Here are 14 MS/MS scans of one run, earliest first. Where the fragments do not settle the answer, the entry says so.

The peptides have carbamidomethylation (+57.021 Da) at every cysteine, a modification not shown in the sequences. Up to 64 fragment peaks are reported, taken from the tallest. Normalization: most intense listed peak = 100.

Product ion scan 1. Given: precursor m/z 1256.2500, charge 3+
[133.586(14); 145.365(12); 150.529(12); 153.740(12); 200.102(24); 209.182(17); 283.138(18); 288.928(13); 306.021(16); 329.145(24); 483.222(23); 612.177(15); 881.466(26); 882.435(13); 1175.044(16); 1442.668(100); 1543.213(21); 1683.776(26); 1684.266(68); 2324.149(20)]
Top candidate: AQEAPGQAEPPAAAEVQGAGNEN(deam)EPREADKSHPEQR
ID confidence: very weak, 20%
Also possible: AQEAPGQAEPPAAAEVQGAGN(deam)ENEPREADKSHPEQR (very weak, 20%); AQEAPGQAEPPAAAEVQGAGNENEPREADKSHPEQ(deam)R (very weak, 5%)
Marked peaks (top candidate):
[133.586(14) ?; 145.365(12) ?; 150.529(12) ?; 153.740(12) ?; 200.102(24) b2; 209.182(17) ?; 283.138(18) int. PGQ; 288.928(13) ?; 306.021(16) ?; 329.145(24) b3; 483.222(23) int. PGQAE; 612.177(15) ?; 881.466(26) y7; 882.435(13) ?; 1175.044(16) y21(2+); 1442.668(100) ?; 1543.213(21) y29(2+); 1683.776(26) ?; 1684.266(68) y32(2+); 2324.149(20) ?]

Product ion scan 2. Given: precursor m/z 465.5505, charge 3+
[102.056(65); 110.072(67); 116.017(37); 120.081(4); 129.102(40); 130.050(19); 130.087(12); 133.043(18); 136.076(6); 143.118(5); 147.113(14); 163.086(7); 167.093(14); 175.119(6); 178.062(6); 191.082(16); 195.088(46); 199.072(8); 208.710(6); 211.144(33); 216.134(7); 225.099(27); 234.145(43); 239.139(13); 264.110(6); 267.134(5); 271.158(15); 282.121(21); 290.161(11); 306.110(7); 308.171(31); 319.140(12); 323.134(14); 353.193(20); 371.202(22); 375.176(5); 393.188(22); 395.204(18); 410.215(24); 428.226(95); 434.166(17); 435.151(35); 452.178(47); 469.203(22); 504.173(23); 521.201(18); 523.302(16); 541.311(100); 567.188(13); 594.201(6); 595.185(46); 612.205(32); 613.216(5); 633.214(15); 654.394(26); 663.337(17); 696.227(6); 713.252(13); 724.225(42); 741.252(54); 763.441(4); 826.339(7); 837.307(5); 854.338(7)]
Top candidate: KGDECELLGHSK + a sodium ion in place of a proton (+21.982 Da) (site open)
ID confidence: strong, 90%
Marked peaks:
[102.056(65) immonium E; 110.072(67) immonium H; 116.017(37) ?; 120.081(4) ?; 129.102(40) y1-H2O; 130.050(19) ?; 130.087(12) y1-NH3; 133.043(18) immonium C(cam); 136.076(6) ?; 143.118(5) ?; 147.113(14) y1; 163.086(7) ?; 167.093(14) int. GH-CO; 175.119(6) ?; 178.062(6) ?; 191.082(16) ?; 195.088(46) int. GH; 199.072(8) ?; 208.710(6) ?; 211.144(33) ?; 216.134(7) y2-H2O; 225.099(27) int. HS; 234.145(43) y2; 239.139(13) ?; 264.110(6) int. GHS-H2O; 267.134(5) ?; 271.158(15) y5(2+); 282.121(21) int. GHS; 290.161(11) ?; 306.110(7) b3-NH3; 308.171(31) int. LGH; 319.140(12) ?; 323.134(14) b3; 353.193(20) y3-H2O; 371.202(22) y3; 375.176(5) ?; 393.188(22) ?; 395.204(18) int. LGHS; 410.215(24) y4-H2O; 428.226(95) y4; 434.166(17) b4-H2O; 435.151(35) b4-NH3; 452.178(47) b4; 469.203(22) ?; 504.173(23) ?; 521.201(18) ?; 523.302(16) y5-H2O; 541.311(100) y5; 567.188(13) ?; 594.201(6) b5-H2O; 595.185(46) b5-NH3; 612.205(32) b5; 613.216(5) ?; 633.214(15) ?; 654.394(26) y6; 663.337(17) ?; 696.227(6) ?; 713.252(13) a6; 724.225(42) b6-NH3; 741.252(54) b6; 763.441(4) ?; 826.339(7) a7; 837.307(5) b7-NH3; 854.338(7) b7]

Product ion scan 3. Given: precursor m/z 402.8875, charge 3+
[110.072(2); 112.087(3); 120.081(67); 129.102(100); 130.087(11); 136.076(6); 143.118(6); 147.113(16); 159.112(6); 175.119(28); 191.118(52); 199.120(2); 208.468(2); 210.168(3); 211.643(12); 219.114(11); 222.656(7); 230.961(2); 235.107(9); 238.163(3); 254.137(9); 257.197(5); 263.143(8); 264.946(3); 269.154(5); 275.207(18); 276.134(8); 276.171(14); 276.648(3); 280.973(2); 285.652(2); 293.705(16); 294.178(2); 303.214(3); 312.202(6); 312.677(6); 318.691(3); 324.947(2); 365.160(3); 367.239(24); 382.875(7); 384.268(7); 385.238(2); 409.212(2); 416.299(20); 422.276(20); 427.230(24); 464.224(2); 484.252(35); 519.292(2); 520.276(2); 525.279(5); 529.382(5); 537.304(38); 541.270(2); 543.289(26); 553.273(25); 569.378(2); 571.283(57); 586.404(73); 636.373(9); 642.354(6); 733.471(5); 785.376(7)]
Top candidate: (ac)-RLDGSVDFKK
ID confidence: strong, 85%
Molecular formula: C53H87N15O17; Mass error: +0.2 ppm; Backbone bonds with an ion: 9 of 9; Order taken from the database: none
Marked peaks:
[110.072(2) ?; 112.087(3) immonium R-NH3; 120.081(67) immonium F; 129.102(100) y1-H2O; 130.087(11) y1-NH3; 136.076(6) ?; 143.118(6) ?; 147.113(16) y1; 159.112(6) ?; 175.119(28) ?; 191.118(52) ?; 199.120(2) b1; 208.468(2) ?; 210.168(3) ?; 211.643(12) y3(2+); 219.114(11) ?; 222.656(7) ?; 230.961(2) ?; 235.107(9) ?; 238.163(3) ?; 254.137(9) ?; 257.197(5) y2-H2O; 263.143(8) ?; 264.946(3) ?; 269.154(5) y4(2+); 275.207(18) y2; 276.134(8) ?; 276.171(14) int. FK; 276.648(3) ?; 280.973(2) ?; 285.652(2) ?; 293.705(16) ?; 294.178(2) ?; 303.214(3) ?; 312.202(6) b2; 312.677(6) ?; 318.691(3) y5(2+); 324.947(2) ?; 365.160(3) ?; 367.239(24) ?; 382.875(7) ?; 384.268(7) ?; 385.238(2) ?; 409.212(2) b3-H2O; 416.299(20) ?; 422.276(20) y3; 427.230(24) b3; 464.224(2) ?; 484.252(35) b4; 519.292(2) y4-H2O; 520.276(2) y4-NH3; 525.279(5) ?; 529.382(5) ?; 537.304(38) y4; 541.270(2) ?; 543.289(26) a5; 553.273(25) b5-H2O; 569.378(2) ?; 571.283(57) b5; 586.404(73) ?; 636.373(9) y5; 642.354(6) ?; 733.471(5) ?; 785.376(7) b7]

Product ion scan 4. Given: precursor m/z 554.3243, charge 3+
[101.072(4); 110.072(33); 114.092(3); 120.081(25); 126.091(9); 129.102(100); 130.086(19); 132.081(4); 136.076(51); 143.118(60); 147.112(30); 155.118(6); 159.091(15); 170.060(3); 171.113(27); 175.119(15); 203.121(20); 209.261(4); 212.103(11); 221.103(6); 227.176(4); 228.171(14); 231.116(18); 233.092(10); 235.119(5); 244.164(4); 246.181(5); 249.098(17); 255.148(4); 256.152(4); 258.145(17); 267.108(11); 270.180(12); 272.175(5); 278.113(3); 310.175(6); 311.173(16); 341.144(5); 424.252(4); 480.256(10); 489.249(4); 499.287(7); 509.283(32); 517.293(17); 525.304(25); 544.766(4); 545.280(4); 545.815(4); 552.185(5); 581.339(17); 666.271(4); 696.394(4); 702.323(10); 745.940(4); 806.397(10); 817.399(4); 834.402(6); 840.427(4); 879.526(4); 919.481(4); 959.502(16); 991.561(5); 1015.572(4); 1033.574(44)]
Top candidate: GLVMVKPGSIK(ac)PHQK
ID confidence: very weak, 35%
Marked peaks:
[101.072(4) immonium Q; 110.072(33) immonium H; 114.092(3) ?; 120.081(25) ?; 126.091(9) immonium K(ac)-NH3; 129.102(100) y1-H2O; 130.086(19) y1-NH3; 132.081(4) ?; 136.076(51) ?; 143.118(60) a2; 147.112(30) y1; 155.118(6) ?; 159.091(15) ?; 170.060(3) ?; 171.113(27) b2; 175.119(15) ?; 203.121(20) ?; 209.261(4) ?; 212.103(11) ?; 221.103(6) ?; 227.176(4) ?; 228.171(14) ?; 231.116(18) ?; 233.092(10) ?; 235.119(5) ?; 244.164(4) ?; 246.181(5) ?; 249.098(17) ?; 255.148(4) y4(2+); 256.152(4) ?; 258.145(17) y2-NH3; 267.108(11) ?; 270.180(12) b3; 272.175(5) ?; 278.113(3) ?; 310.175(6) ?; 311.173(16) ?; 341.144(5) ?; 424.252(4) ?; 480.256(10) ?; 489.249(4) ?; 499.287(7) ?; 509.283(32) y4; 517.293(17) y9(2+); 525.304(25) int. PGSIK(ac); 544.766(4) ?; 545.280(4) ?; 545.815(4) ?; 552.185(5) ?; 581.339(17) y10(2+); 666.271(4) ?; 696.394(4) y12(2+); 702.323(10) ?; 745.940(4) ?; 806.397(10) ?; 817.399(4) ?; 834.402(6) ?; 840.427(4) ?; 879.526(4) ?; 919.481(4) ?; 959.502(16) ?; 991.561(5) ?; 1015.572(4) y9-H2O; 1033.574(44) y9]

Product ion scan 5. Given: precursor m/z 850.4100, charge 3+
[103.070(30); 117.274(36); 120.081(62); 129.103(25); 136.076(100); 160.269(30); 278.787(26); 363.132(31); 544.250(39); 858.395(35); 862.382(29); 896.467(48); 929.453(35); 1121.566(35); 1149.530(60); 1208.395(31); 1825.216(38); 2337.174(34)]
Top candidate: YGLSAHPVAPQMFGYAGKEHMEK isolated at M+1
ID confidence: weak, 60%
Marked peaks:
[103.070(30) ?; 117.274(36) ?; 120.081(62) immonium F; 129.103(25) y1-H2O; 136.076(100) immonium Y; 160.269(30) ?; 278.787(26) ?; 363.132(31) ?; 544.250(39) y4; 858.395(35) ?; 862.382(29) ?; 896.467(48) b9; 929.453(35) y8; 1121.566(35) b11; 1149.530(60) y10; 1208.395(31) ?; 1825.216(38) ?; 2337.174(34) ?]

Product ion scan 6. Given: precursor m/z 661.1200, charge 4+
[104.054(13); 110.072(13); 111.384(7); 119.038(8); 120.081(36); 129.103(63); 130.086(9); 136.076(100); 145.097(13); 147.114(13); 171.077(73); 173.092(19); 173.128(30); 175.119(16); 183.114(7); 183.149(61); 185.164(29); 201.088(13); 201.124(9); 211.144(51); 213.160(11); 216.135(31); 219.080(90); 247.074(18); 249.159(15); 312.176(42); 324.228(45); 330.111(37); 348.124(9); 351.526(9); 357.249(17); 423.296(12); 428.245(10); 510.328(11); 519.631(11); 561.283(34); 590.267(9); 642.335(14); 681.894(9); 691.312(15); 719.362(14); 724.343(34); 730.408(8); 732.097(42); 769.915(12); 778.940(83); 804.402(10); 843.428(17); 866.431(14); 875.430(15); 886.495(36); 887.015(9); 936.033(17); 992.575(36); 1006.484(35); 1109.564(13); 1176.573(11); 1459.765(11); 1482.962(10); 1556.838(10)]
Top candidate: DMTVPILVSKPPVFTGKDKTEPIK isolated at M+1
ID confidence: strong, 90%
Molecular formula: C121H202N28O35S; Backbone bonds with an ion: 11 of 23; Order taken from the database: D1-M2, P5-I6, S9-K10, V13-E21, P22-I23
Marked peaks:
[104.054(13) immonium M; 110.072(13) ?; 111.384(7) ?; 119.038(8) ?; 120.081(36) immonium F; 129.103(63) y1-H2O; 130.086(9) y1-NH3; 136.076(100) ?; 145.097(13) ?; 147.114(13) y1; 171.077(73) ?; 173.092(19) ?; 173.128(30) ?; 175.119(16) ?; 183.114(7) ?; 183.149(61) ?; 185.164(29) ?; 201.088(13) ?; 201.124(9) ?; 211.144(51) ?; 213.160(11) ?; 216.135(31) ?; 219.080(90) a2; 247.074(18) b2; 249.159(15) ?; 312.176(42) ?; 324.228(45) int. PIL; 330.111(37) b3-H2O; 348.124(9) b3; 351.526(9) ?; 357.249(17) y3; 423.296(12) int. VPIL; 428.245(10) ?; 510.328(11) int. PILVS; 519.631(11) y14(3+); 561.283(34) ?; 590.267(9) ?; 642.335(14) ?; 681.894(9) y12(2+); 691.312(15) ?; 719.362(14) ?; 724.343(34) ?; 730.408(8) y13(2+); 732.097(42) y20(3+); 769.915(12) ?; 778.940(83) y14(2+); 804.402(10) ?; 843.428(17) ?; 866.431(14) ?; 875.430(15) ?; 886.495(36) y16(2+); 887.015(9) ?; 936.033(17) y17(2+); 992.575(36) y18(2+); 1006.484(35) ?; 1109.564(13) ?; 1176.573(11) ?; 1459.765(11) ?; 1482.962(10) ?; 1556.838(10) y14]

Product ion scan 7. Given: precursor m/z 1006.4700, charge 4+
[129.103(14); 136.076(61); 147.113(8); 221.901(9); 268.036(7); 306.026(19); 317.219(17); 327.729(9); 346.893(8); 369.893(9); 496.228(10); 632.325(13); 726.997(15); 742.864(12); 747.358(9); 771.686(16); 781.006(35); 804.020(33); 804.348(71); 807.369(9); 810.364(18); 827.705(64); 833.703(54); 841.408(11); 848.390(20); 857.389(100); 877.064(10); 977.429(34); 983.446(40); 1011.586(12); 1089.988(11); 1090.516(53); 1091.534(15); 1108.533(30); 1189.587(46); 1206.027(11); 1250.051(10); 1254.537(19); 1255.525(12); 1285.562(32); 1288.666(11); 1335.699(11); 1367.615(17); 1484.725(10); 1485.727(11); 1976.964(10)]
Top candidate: DVRFPTSLGGHGADAMHTDPDYSAAYVVIETDAEDGIK isolated at M+2
ID confidence: strong, 90%
Molecular formula: C174H262N46O62S; Backbone bonds with an ion: 14 of 37; Order taken from the database: D1-D19, P20-Y22, S23-A24, A33-D35
Marked peaks:
[129.103(14) y1-H2O; 136.076(61) immonium Y; 147.113(8) y1; 221.901(9) ?; 268.036(7) ?; 306.026(19) ?; 317.219(17) y3; 327.729(9) ?; 346.893(8) ?; 369.893(9) ?; 496.228(10) ?; 632.325(13) y6; 726.997(15) ?; 742.864(12) ?; 747.358(9) y7; 771.686(16) ?; 781.006(35) b22(3+); 804.020(33) ?; 804.348(71) ?; 807.369(9) ?; 810.364(18) ?; 827.705(64) ?; 833.703(54) b24(3+); 841.408(11) ?; 848.390(20) y8; 857.389(100) b25(3+); 877.064(10) ?; 977.429(34) y9; 983.446(40) b19(2+); 1011.586(12) ?; 1089.988(11) ?; 1090.516(53) y10; 1091.534(15) ?; 1108.533(30) ?; 1189.587(46) y11; 1206.027(11) b23-NH3(2+); 1250.051(10) b24(2+); 1254.537(19) b36(3+); 1255.525(12) ?; 1285.562(32) b25(2+); 1288.666(11) y12; 1335.699(11) ?; 1367.615(17) ?; 1484.725(10) ?; 1485.727(11) ?; 1976.964(10) ?]

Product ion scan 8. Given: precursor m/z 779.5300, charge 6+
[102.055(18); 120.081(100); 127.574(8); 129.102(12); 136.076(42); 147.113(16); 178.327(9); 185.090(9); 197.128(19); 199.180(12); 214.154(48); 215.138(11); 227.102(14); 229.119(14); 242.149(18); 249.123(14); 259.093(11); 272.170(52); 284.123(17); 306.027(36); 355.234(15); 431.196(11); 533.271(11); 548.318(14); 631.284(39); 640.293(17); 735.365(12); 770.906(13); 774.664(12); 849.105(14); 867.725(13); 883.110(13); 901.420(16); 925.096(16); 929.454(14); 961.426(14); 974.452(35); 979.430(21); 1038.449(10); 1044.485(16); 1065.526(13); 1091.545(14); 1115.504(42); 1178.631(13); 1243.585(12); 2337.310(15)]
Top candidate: QLCAEHGISPEGIVEEFATEGTDRKDVFFYQADDEHYIPR isolated at M+3
ID confidence: moderate, 80%
Also possible: QLCAEHGISPEGIVEEFATEGTDRKDVFFYQ(deam)ADDEHYIPR isolated at M+2 (very weak, 5%)
Marked peaks (top candidate):
[102.055(18) immonium E; 120.081(100) immonium F; 127.574(8) ?; 129.102(12) ?; 136.076(42) immonium Y; 147.113(16) ?; 178.327(9) ?; 185.090(9) int. SP; 197.128(19) ?; 199.180(12) ?; 214.154(48) a2; 215.138(11) ?; 227.102(14) int. PE; 229.119(14) int. VE; 242.149(18) b2; 249.123(14) ?; 259.093(11) int. EE; 272.170(52) y2; 284.123(17) int. PEG; 306.027(36) ?; 355.234(15) ?; 431.196(11) ?; 533.271(11) ?; 548.318(14) y4; 631.284(39) b12-H2O(2+); 640.293(17) b12(2+); 735.365(12) ?; 770.906(13) ?; 774.664(12) ?; 849.105(14) ?; 867.725(13) y21(3+); 883.110(13) ?; 901.420(16) y22(3+); 925.096(16) y23(3+); 929.454(14) y7; 961.426(14) ?; 974.452(35) ?; 979.430(21) b9-NH3; 1038.449(10) ?; 1044.485(16) y8; 1065.526(13) ?; 1091.545(14) ?; 1115.504(42) y9; 1178.631(13) ?; 1243.585(12) y10; 2337.310(15) ?]

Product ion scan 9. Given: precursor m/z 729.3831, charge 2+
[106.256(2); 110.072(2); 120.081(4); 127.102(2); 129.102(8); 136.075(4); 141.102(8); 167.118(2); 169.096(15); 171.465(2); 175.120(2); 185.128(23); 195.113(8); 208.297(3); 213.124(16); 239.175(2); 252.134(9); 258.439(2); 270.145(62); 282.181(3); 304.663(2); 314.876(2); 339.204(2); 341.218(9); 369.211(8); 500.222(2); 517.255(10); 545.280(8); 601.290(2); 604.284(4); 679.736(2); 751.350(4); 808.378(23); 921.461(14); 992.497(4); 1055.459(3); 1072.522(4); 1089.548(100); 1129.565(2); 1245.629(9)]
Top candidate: (ac)-AVGVPALGFSPMNR
ID confidence: strong, 85%
Molecular formula: C65H104N18O18S; Mass error: +1.4 ppm; Backbone bonds with an ion: 10 of 13; Order taken from the database: A1-V2, P11-N13
Marked peaks:
[106.256(2) ?; 110.072(2) ?; 120.081(4) immonium F; 127.102(2) ?; 129.102(8) ?; 136.075(4) ?; 141.102(8) int. PA-CO; 167.118(2) ?; 169.096(15) int. PA; 171.465(2) ?; 175.120(2) y1; 185.128(23) a2; 195.113(8) b2-H2O; 208.297(3) ?; 213.124(16) b2; 239.175(2) ?; 252.134(9) b3-H2O; 258.439(2) ?; 270.145(62) b3; 282.181(3) int. PAL; 304.663(2) ?; 314.876(2) ?; 339.204(2) int. PALG; 341.218(9) a4; 369.211(8) b4; 500.222(2) y4-NH3; 517.255(10) y4; 545.280(8) y10(2+); 601.290(2) ?; 604.284(4) y5; 679.736(2) ?; 751.350(4) y6; 808.378(23) y7; 921.461(14) y8; 992.497(4) y9; 1055.459(3) ?; 1072.522(4) y10-NH3; 1089.548(100) y10; 1129.565(2) ?; 1245.629(9) y12]

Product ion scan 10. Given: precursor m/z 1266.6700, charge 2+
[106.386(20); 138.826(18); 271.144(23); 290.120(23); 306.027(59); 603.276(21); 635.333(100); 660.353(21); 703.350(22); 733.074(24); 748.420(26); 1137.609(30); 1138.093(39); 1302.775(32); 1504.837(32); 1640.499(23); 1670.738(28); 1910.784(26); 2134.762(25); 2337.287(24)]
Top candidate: AADPTFVMGHAMATGLVLIGTGSSVK isolated at M+1
ID confidence: weak, 60%
Marked peaks:
[106.386(20) ?; 138.826(18) ?; 271.144(23) ?; 290.120(23) ?; 306.027(59) ?; 603.276(21) b6; 635.333(100) y7; 660.353(21) ?; 703.350(22) ?; 733.074(24) ?; 748.420(26) y8; 1137.609(30) y23(2+); 1138.093(39) ?; 1302.775(32) y14; 1504.837(32) y16; 1640.499(23) ?; 1670.738(28) ?; 1910.784(26) ?; 2134.762(25) ?; 2337.287(24) ?]

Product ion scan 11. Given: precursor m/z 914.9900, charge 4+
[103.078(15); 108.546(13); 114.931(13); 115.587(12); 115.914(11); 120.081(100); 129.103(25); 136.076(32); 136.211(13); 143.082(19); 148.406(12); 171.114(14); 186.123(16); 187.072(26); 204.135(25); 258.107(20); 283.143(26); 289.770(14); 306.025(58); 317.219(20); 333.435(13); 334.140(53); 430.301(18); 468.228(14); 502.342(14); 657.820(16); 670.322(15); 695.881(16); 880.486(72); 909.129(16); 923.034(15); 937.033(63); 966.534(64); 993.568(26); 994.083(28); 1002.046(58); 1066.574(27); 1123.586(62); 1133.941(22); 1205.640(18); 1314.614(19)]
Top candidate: AADPTFVMGHAMATGLVLIGTGSSVKLDKELDLAVK isolated at M+1
ID confidence: weak, 60%
Marked peaks:
[103.078(15) ?; 108.546(13) ?; 114.931(13) ?; 115.587(12) ?; 115.914(11) ?; 120.081(100) immonium F; 129.103(25) y1-H2O; 136.076(32) ?; 136.211(13) ?; 143.082(19) b2; 148.406(12) ?; 171.114(14) ?; 186.123(16) ?; 187.072(26) ?; 204.135(25) ?; 258.107(20) b3; 283.143(26) ?; 289.770(14) ?; 306.025(58) ?; 317.219(20) y3; 333.435(13) ?; 334.140(53) ?; 430.301(18) y4; 468.228(14) ?; 502.342(14) ?; 657.820(16) ?; 670.322(15) ?; 695.881(16) ?; 880.486(72) y17(2+); 909.129(16) ?; 923.034(15) ?; 937.033(63) y18(2+); 966.534(64) ?; 993.568(26) y19(2+); 994.083(28) ?; 1002.046(58) ?; 1066.574(27) ?; 1123.586(62) ?; 1133.941(22) ?; 1205.640(18) ?; 1314.614(19) ?]

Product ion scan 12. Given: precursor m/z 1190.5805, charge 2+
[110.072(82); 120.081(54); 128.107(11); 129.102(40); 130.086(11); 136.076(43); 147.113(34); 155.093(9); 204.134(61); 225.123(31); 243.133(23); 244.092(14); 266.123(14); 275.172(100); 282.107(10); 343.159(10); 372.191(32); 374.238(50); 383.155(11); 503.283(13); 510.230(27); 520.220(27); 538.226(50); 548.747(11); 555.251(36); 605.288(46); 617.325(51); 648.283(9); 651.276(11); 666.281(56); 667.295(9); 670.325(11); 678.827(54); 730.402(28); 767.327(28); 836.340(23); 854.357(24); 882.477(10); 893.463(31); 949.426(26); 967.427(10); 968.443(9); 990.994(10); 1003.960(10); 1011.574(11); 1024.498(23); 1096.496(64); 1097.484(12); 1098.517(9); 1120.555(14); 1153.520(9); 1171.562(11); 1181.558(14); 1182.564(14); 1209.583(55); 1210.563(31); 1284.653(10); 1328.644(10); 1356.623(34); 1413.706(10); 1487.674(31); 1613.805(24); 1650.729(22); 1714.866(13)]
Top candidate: (+26)-DGTTHQTSLELFMYLNEVAGK
ID confidence: weak, 45%
Marked peaks:
[110.072(82) immonium H; 120.081(54) immonium F; 128.107(11) ?; 129.102(40) y1-H2O; 130.086(11) y1-NH3; 136.076(43) immonium Y; 147.113(34) y1; 155.093(9) ?; 204.134(61) y2; 225.123(31) int. LE-H2O; 243.133(23) int. LE; 244.092(14) int. NE; 266.123(14) int. HQ; 275.172(100) y3; 282.107(10) b3-H2O; 343.159(10) int. NEV; 372.191(32) ?; 374.238(50) y4; 383.155(11) b4-H2O; 503.283(13) y5; 510.230(27) a5; 520.220(27) b5-H2O; 538.226(50) b5; 548.747(11) b10(2+); 555.251(36) ?; 605.288(46) b11(2+); 617.325(51) y6; 648.283(9) b6-H2O; 651.276(11) ?; 666.281(56) b6; 667.295(9) ?; 670.325(11) b12-NH3(2+); 678.827(54) b12(2+); 730.402(28) y7; 767.327(28) b7; 836.340(23) b8-H2O; 854.357(24) b8; 882.477(10) ?; 893.463(31) y8; 949.426(26) b9-H2O; 967.427(10) ?; 968.443(9) ?; 990.994(10) ?; 1003.960(10) b17(2+); 1011.574(11) ?; 1024.498(23) y9; 1096.496(64) b10; 1097.484(12) ?; 1098.517(9) ?; 1120.555(14) ?; 1153.520(9) ?; 1171.562(11) y10; 1181.558(14) precursor-H2O(2+); 1182.564(14) ?; 1209.583(55) b11; 1210.563(31) ?; 1284.653(10) y11; 1328.644(10) a12; 1356.623(34) b12; 1413.706(10) y12; 1487.674(31) b13; 1613.805(24) y14; 1650.729(22) b14; 1714.866(13) y15]

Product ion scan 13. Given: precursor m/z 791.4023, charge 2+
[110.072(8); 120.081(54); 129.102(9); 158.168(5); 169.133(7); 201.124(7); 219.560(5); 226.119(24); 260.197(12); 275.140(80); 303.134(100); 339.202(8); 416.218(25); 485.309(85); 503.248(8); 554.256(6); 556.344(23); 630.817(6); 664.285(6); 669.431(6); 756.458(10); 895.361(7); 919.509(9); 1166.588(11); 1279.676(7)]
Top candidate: (+26)-FELSCYSLAPQIK
ID confidence: strong, 85%
Mass error: -0.5 ppm; Backbone bonds with an ion: 8 of 12; Order taken from the database: F1-E2, C5-Y6, P10-Q11, I12-K13
Marked peaks:
[110.072(8) ?; 120.081(54) immonium F; 129.102(9) y1-H2O; 158.168(5) ?; 169.133(7) ?; 201.124(7) int. LS; 219.560(5) ?; 226.119(24) int. PQ; 260.197(12) y2; 275.140(80) a2; 303.134(100) b2; 339.202(8) int. PQI; 416.218(25) b3; 485.309(85) y4; 503.248(8) b4; 554.256(6) ?; 556.344(23) y5; 630.817(6) ?; 664.285(6) ?; 669.431(6) y6; 756.458(10) y7; 895.361(7) b7-H2O; 919.509(9) ?; 1166.588(11) y10; 1279.676(7) y11]

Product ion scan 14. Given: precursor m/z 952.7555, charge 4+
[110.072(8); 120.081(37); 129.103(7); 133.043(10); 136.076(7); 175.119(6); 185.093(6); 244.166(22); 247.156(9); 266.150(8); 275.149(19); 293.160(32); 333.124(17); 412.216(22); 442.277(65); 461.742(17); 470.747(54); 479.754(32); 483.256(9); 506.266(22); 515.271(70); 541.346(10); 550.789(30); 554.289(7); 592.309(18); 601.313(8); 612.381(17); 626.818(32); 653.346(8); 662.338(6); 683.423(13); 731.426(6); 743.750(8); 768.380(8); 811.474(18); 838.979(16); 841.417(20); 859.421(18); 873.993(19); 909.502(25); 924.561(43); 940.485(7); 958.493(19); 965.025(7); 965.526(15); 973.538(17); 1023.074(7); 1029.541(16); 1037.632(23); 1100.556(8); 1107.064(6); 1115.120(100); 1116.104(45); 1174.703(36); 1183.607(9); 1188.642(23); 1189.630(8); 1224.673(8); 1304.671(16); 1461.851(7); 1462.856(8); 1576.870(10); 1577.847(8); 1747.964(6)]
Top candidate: (ac)-LHPAPEATVAATCAFPSVQAAVDSTVHILQAAVPVAR
ID confidence: weak, 50%
Marked peaks:
[110.072(8) immonium H; 120.081(37) immonium F; 129.103(7) ?; 133.043(10) immonium C(cam); 136.076(7) ?; 175.119(6) y1; 185.093(6) int. PS; 244.166(22) ?; 247.156(9) ?; 266.150(8) int. PAP; 275.149(19) b2-H2O; 293.160(32) b2; 333.124(17) int. ATC; 412.216(22) int. PSVQ; 442.277(65) y4; 461.742(17) ?; 470.747(54) b9-H2O(2+); 479.754(32) b9(2+); 483.256(9) int. PSVQA; 506.266(22) b10-H2O(2+); 515.271(70) b10(2+); 541.346(10) y5; 550.789(30) b11(2+); 554.289(7) int. PSVQAA; 592.309(18) b12-H2O(2+); 601.313(8) b12(2+); 612.381(17) y6; 626.818(32) ?; 653.346(8) ?; 662.338(6) ?; 683.423(13) y7; 731.426(6) y14(2+); 743.750(8) y22(3+); 768.380(8) ?; 811.474(18) y8; 838.979(16) ?; 841.417(20) b8-H2O; 859.421(18) b8; 873.993(19) y17(2+); 909.502(25) y18(2+); 924.561(43) y9; 940.485(7) b9-H2O; 958.493(19) b9; 965.025(7) y19-NH3(2+); 965.526(15) y19-NH3(2+) 13C; 973.538(17) y19(2+); 1023.074(7) y20(2+); 1029.541(16) b10; 1037.632(23) y10; 1100.556(8) b11; 1107.064(6) ?; 1115.120(100) y22(2+); 1116.104(45) ?; 1174.703(36) y11; 1183.607(9) b12-H2O; 1188.642(23) y23(2+); 1189.630(8) ?; 1224.673(8) ?; 1304.671(16) ?; 1461.851(7) y14; 1462.856(8) y14 13C; 1576.870(10) y15; 1577.847(8) ?; 1747.964(6) ?]

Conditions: organism=Homo sapiens. Sample details: run type: fraction series; material: kidney cortex biopsy, pooled; fraction: gel slice 14. The protease used was trypsin. Spectrometer: Q Exactive HF.